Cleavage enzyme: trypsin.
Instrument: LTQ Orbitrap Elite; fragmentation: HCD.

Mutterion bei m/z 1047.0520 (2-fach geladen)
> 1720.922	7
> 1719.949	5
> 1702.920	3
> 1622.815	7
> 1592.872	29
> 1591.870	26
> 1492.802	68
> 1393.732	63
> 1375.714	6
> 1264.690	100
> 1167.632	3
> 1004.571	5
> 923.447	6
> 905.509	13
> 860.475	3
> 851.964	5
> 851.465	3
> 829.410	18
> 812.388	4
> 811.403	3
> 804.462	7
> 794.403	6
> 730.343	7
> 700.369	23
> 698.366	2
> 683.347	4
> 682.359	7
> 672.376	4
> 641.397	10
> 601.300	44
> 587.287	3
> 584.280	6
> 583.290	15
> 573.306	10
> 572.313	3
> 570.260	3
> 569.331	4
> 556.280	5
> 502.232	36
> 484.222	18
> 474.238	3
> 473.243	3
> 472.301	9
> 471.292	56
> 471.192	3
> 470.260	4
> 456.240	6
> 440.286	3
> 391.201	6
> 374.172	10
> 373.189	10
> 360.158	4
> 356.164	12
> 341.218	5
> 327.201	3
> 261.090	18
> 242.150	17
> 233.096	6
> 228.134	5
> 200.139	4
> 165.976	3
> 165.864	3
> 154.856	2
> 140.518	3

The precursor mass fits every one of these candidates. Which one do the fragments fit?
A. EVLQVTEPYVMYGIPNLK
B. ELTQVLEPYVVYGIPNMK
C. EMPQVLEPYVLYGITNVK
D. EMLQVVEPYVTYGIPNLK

(D)
Matched b and y ions stand at 6 for A, 0 for B, 3 for C and 18 for D.

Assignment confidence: 99%
Peak annotations:
471.29 → y4+
641.40 → y6+
804.46 → y7+
905.51 → y8+
1004.57 → y9+
1167.63 → y10+
1264.69 → y11+
1393.73 → y12+
1492.80 → y13+
1591.87 → y14+
860.48 → y15++
261.09 → b2+
374.17 → b3+
502.23 → b4+
601.30 → b5+
700.37 → b6+
829.41 → b7+
1622.82 → b14+
1375.71 → y12-H2O+
851.47 → y15-H2O++
356.16 → b3-H2O+
484.22 → b4-H2O+
583.29 → b5-H2O+
682.36 → b6-H2O+
683.35 → b6-NH3+
811.40 → b7-H2O+
812.39 → b7-NH3+
233.10 → a2+
474.24 → a4+
573.31 → a5+
672.38 → a6+
200.14 → int. QV-CO
228.13 → int. QV
242.15 → int. LQ
327.20 → int. QVV
341.22 → int. LQV
373.19 → int. MLQ
440.29 → int. LQVV
851.96 → y15-H2O++ iso1
1592.87 → y14+ iso1